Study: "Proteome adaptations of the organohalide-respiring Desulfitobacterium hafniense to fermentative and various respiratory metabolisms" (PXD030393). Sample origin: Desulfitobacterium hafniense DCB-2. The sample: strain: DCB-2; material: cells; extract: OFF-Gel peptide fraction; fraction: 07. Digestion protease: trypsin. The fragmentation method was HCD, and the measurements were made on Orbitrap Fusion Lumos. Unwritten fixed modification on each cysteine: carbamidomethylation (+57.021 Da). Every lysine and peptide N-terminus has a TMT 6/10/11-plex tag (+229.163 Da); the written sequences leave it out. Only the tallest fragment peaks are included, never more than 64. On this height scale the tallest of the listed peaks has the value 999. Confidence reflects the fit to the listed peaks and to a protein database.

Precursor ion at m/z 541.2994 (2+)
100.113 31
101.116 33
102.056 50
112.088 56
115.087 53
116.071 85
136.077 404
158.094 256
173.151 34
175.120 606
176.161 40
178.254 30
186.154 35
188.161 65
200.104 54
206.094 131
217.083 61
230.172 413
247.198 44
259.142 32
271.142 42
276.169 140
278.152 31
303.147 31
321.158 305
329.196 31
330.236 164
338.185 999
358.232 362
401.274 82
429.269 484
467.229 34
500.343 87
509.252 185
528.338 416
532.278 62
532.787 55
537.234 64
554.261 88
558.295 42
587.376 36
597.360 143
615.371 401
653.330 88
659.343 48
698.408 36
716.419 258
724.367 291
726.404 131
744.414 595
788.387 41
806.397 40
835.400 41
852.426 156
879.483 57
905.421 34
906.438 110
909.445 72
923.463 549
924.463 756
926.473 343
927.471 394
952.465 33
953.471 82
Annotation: 102.056 is imm E, 112.088 is imm R-NH3, 136.077 is imm Y, 158.094 is y_1-NH3, 175.120 is y_1, 217.083 is SE internal, 230.172 is tag ion, 321.158 is y_2-NH3, 330.236 is a_1, 338.185 is y_2, 358.232 is b_1, 401.274 is a_2, 429.269 is b_2, 467.229 is y_3, 500.343 is a_3, 528.338 is b_3, 532.787 is prec-NH3^2+, 537.234 is y_4-NH3, 554.261 is y_4, 587.376 is a_4, 597.360 is b_4-H2O, 615.371 is b_4, 653.330 is y_5, 716.419 is a_5, 724.367 is y_6, 726.404 is b_5-H2O, 744.414 is b_5
Likeliest peptide: QAVSEYR
Probability correct: 0.99
PTMs: only the fixed ones | Matched intensity: 63% | Organism: Desulfitobacterium hafniense | Precursor neutral mass: 1080.584 Da | Specificity: one end was not made by the enzyme | Order not fixed by the main ion series: none